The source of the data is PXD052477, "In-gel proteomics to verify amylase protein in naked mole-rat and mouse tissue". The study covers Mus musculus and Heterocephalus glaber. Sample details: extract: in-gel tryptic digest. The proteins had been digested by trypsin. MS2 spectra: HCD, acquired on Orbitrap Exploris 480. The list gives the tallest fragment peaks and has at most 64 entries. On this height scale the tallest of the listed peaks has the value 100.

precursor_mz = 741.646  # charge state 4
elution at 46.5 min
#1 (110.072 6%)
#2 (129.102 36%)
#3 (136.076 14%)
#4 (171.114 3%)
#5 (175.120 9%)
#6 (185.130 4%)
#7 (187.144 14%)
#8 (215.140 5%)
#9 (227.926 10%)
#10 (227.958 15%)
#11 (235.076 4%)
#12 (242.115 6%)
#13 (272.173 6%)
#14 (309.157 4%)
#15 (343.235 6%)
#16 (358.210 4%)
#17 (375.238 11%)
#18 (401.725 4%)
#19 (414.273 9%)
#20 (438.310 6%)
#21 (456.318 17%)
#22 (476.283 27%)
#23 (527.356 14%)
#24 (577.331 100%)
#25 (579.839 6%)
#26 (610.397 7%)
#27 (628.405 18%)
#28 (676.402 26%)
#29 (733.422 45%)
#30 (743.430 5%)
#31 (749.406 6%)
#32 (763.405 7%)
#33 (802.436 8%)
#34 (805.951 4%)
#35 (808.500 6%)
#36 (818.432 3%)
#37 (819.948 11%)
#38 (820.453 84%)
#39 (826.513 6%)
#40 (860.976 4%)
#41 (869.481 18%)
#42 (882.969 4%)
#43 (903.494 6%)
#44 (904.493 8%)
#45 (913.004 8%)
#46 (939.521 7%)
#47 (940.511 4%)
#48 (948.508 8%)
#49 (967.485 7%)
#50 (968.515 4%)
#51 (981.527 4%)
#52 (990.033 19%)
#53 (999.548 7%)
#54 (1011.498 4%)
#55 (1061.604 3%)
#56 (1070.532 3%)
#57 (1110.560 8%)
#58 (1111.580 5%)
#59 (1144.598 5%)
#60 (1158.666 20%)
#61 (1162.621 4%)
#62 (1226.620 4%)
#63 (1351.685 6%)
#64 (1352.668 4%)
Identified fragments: 175.12 y1 +R; 375.24 y3 +SL; 476.28 y4 +T; 577.33 y5 +T; 676.40 y6 +V; 733.42 y7 +G; 820.45 y8 +S; 967.49 y9 +M[Oxidation]; 1226.62 y12 +SAT; 215.14 b2 +TL; 343.24 b3 +K; 456.32 b4 +L; 527.36 b5 +A; 628.41 b6 +T; 826.51 b8 +PT; 763.41 b14++; 819.95 b15++ +L; 869.48 b16++ +V; 913.00 b17++ +S; 948.51 b18++ +A; 1144.60 b22++; 358.21 y3-NH3; 802.44 y8-H2O; 401.73 y8-H2O++; 903.49 y9-CH4SO; 438.31 b4-H2O; 610.40 b6-H2O; 808.50 b8-H2O; 860.98 b16-NH3++; 904.49 b17-NH3++; 939.52 b18-H2O++; 990.03 b19-H2O++; 187.14 a2; 185.13 internal LA; 235.08 internal M[Oxidation]S; 414.27 internal KLAT; 110.07 Imm-H; 136.08 Imm-Y
Sequence: TLKLATPTYGDLNHLVSATM[Oxidation]SGVTTSLR
Confidence: very high, 99%
Modified residues: oxidation on M20 | Chemical formula: C128H215N35O43S | Matched intensity: 75% | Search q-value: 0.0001 | Source protein: Tubulin beta-3 chain (Tubb3, Q9ERD7) | Protein positions: 214-241